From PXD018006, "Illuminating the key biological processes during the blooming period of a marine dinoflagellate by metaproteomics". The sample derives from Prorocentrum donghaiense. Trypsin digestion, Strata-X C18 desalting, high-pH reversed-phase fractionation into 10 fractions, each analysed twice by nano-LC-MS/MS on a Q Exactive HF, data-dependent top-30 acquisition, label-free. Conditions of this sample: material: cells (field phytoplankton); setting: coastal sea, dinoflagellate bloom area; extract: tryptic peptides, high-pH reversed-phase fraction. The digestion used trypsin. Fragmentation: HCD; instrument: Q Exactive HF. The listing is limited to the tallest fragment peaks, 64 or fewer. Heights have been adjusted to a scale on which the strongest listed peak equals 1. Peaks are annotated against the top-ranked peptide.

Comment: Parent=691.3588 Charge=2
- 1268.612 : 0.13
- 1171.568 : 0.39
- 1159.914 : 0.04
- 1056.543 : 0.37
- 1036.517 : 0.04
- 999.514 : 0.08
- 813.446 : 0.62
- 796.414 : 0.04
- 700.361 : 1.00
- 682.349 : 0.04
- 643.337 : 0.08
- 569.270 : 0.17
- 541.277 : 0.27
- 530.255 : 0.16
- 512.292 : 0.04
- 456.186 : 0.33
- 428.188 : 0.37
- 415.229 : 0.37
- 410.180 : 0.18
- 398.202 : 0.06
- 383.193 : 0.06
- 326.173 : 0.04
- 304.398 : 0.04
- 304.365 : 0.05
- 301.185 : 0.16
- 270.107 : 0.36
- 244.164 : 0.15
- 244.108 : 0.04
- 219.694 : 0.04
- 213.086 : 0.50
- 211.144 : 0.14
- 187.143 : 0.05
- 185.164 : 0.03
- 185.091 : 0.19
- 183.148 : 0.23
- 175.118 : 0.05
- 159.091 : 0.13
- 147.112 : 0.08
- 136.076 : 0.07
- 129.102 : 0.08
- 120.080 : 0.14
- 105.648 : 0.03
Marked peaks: {"147.11": "y1 +K", "244.16": "y2 +P", "301.19": "y3 +G", "415.23": "y4 +N", "530.26": "y5 +D", "643.34": "y6 +L", "700.36": "y7 +G", "813.45": "y8 +L", "999.51": "y9 +W", "1056.54": "y10 +G", "1171.57": "y11 +D", "1268.61": "y12 +P", "211.14": "b2 +IP", "326.17": "b3 +D", "383.19": "b4 +G", "569.27": "b5 +W", "682.35": "b6 +L", "129.10": "y1-18", "398.20": "y4-17", "796.41": "y8-17", "183.15": "a2", "541.28": "a5", "185.09": "int(PD-28)", "213.09": "int(PD)", "244.11": "int(GW)", "270.11": "int(PDG)", "456.19": "int(PDGW)", "159.09": "immonium W"}
Best match: IPDGWLGLDNGPK
Confidence in the match: 0.99
Runners-up: n/a
Mods: none | Elemental formula: C63H96N16O19 | Calculated mass: 1380.7038 Da | Precursor mass error: -0.5 ppm | Cleavages seen: 12 of 12 | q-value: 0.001 | Order not fixed by the main ion series: none